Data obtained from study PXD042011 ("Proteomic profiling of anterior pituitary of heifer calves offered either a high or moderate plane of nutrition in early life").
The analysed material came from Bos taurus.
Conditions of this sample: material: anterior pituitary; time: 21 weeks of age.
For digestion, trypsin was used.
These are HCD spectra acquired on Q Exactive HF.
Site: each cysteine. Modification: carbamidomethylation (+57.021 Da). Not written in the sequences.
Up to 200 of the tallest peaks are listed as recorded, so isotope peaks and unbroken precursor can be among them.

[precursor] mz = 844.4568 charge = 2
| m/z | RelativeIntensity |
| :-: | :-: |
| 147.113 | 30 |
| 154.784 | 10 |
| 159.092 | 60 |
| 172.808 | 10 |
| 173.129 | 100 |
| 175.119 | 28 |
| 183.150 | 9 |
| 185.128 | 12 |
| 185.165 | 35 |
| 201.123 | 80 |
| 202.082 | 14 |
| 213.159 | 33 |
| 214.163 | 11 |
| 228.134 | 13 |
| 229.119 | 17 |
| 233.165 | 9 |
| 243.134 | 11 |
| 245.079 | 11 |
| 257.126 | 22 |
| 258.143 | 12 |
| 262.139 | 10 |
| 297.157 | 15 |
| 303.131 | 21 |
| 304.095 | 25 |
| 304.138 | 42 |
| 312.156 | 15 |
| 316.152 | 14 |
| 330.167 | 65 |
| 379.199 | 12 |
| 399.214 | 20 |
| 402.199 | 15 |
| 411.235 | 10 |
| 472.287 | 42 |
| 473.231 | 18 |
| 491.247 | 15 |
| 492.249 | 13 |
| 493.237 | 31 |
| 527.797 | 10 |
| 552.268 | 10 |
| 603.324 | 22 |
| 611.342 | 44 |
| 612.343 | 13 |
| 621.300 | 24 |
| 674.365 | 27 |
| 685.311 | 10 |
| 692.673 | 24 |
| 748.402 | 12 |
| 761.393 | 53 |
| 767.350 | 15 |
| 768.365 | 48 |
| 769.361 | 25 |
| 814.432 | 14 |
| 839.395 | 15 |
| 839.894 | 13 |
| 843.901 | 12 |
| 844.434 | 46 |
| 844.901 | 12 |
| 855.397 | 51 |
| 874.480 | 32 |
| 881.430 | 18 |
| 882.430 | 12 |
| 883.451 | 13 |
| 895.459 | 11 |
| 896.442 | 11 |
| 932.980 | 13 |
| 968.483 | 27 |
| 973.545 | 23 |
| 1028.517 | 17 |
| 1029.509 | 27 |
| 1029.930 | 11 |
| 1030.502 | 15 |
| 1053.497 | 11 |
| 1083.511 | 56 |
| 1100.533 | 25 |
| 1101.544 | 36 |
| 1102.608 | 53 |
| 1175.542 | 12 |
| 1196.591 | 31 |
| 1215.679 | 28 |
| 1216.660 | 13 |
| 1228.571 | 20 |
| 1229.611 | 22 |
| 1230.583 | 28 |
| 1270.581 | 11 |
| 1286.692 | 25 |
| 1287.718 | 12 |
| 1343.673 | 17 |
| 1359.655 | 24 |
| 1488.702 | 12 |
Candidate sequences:
* SSQVAIEVLSAMPTVR - 0.99
Monoisotopic mass: 1686.8975 Da | Mass error: +0.9 ppm | Backbone bonds with an ion: 11 of 15 | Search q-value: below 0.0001 | Source protein: Antigen peptide transporter 1 (TAP1, A6QPZ6) | Location: 363-378 | Organism: Bos taurus | Measured neutral mass: 1686.899 Da | Stretches of unproven order: S1-Q3, P13-V15
Peaks accounted for: 175.119 -> y1, 303.131 -> b3, 402.199 -> b4, 472.287 -> y4, 473.231 -> b5, 603.324 -> y5, 674.365 -> y6, 761.393 -> y7, 814.432 -> b8, 874.480 -> y8, 973.545 -> y9, 1102.608 -> y10, 1215.679 -> y11, 1286.692 -> y12
Likely co-fragmented peptide: SLEYLDLSFNQMTK, charge 2, m/z 844.91; its peaks: 147.113 -> y1, 201.123 -> b2, 330.167 -> b3, 379.199 -> y3, 621.300 -> y5, 768.365 -> y6, 855.397 -> y7, 968.483 -> y8, 1083.511 -> y9, 1196.591 -> y10, 1359.655 -> y11, 1488.702 -> y12